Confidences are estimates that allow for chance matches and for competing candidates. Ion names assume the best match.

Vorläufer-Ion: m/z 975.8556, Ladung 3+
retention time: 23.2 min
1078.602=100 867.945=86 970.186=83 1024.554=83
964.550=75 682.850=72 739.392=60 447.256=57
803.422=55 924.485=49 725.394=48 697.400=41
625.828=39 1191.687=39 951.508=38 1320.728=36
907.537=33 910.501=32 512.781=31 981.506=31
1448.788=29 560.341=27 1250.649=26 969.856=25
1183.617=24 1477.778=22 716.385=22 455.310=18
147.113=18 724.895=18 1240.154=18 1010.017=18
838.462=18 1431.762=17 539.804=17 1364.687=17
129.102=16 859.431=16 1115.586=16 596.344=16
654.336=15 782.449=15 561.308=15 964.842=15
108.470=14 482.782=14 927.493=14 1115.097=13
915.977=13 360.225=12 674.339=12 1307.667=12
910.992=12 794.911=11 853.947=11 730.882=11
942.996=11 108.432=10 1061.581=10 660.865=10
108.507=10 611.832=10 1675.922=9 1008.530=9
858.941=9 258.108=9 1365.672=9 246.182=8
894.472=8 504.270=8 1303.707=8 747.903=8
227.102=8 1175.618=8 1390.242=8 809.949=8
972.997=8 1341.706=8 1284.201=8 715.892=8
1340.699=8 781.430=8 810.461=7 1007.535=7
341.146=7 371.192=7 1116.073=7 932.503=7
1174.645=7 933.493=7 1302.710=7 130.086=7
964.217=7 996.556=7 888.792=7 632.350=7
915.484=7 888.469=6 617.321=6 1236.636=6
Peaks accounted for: 147.11 -> y1 | 246.18 -> y2 | 360.23 -> y3 | 447.26 -> y4 | 560.34 -> y5 | 697.40 -> y6 | 907.54 -> y8 | 964.55 -> y9 | 482.78 -> y9++ | 1078.60 -> y10 | 539.80 -> y10++ | 1191.69 -> y11 | 596.34 -> y11++ | 1320.73 -> y12 | 660.87 -> y12++ | 1448.79 -> y13 | 724.90 -> y13++ | 809.95 -> y15++ | 1675.92 -> y16 | 838.46 -> y16++ | 951.51 -> y18++ | 1008.53 -> y19++ | 455.31 -> b4 | 782.45 -> b7 | 1024.55 -> b9 | 512.78 -> b9++ | 561.31 -> b10++ | 1250.65 -> b11 | 625.83 -> b11++ | 1307.67 -> b12 | 654.34 -> b12++ | 1364.69 -> b13 | 682.85 -> b13++ | 1477.78 -> b14 | 739.39 -> b14++ | 803.42 -> b15++ | 867.95 -> b16++ | 924.49 -> b17++ | 981.51 -> b18++ | 1010.02 -> b19++ | 1183.62 -> b22++ | 1240.15 -> b23++ | 1340.70 -> b25++ | 129.10 -> y1-H2O | 130.09 -> y1-NH3 | 1061.58 -> y10-NH3 | 1302.71 -> y12-H2O | 1303.71 -> y12-NH3 | 1431.76 -> y13-NH3 | 715.89 -> y13-H2O++ | 716.39 -> y13-NH3++ | 894.47 -> y17-NH3++ | 943.00 -> y18-NH3++ | 1007.54 -> b9-NH3 | 504.27 -> b9-NH3++ | 617.32 -> b11-NH3++ | 674.34 -> b13-NH3++ | 730.88 -> b14-NH3++ | 794.91 -> b15-NH3++ | 858.94 -> b16-H2O++ | 859.43 -> b16-NH3++ | 915.48 -> b17-H2O++ | 915.98 -> b17-NH3++ | 973.00 -> b18-NH3++ | 996.56 -> a9 | 969.86 -> p-H2O+++ | 970.19 -> p-NH3+++ | 227.10 -> internal PE | 258.11 -> internal EQ | 341.15 -> internal NPE | 371.19 -> internal IQE
ID: KAVRPTEQNPEGGIQEINGPIHISNVK - 99%
Modifications: none; Precursor error: -0.6 ppm; Protein match: Large ribosomal subunit protein uL24 (rplX, B2UQM2); Location: 46-72; Species: Akkermansia muciniphila; Neutral mass: 2924.545 Da

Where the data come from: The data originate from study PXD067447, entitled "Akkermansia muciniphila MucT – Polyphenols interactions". Source organism: Akkermansia muciniphila ATCC BAA-835. Sample details: strain: MucT (ATCC BAA-835); material: cells; medium: basal medium; treatment: vehicle control; time: 21 h. Peptides were generated by digestion with trypsin. MS2 spectra: HCD, acquired on Orbitrap Exploris 480.